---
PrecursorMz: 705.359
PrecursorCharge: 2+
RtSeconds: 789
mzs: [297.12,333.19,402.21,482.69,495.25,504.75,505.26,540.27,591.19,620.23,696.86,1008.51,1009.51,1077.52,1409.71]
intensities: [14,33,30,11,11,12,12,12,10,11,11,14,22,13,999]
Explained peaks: {"333.19": "y3+ +SAR", "1008.51": "y10+", "504.75": "y10++", "402.21": "b4+", "1077.52": "b11+", "1409.71": "p+"}
Ranked matches:
1. ASSRPPPPATDSAR (0.60)
Neutral mass: 1408.703 Da

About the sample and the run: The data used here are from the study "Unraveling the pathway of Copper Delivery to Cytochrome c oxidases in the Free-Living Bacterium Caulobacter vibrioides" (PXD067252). Sample organism: Caulobacter vibrioides NA1000. Sample conditions: strain: NA1000; material: whole cells. Protease for the digest: trypsin. For these measurements the instrument was timsTOF Pro.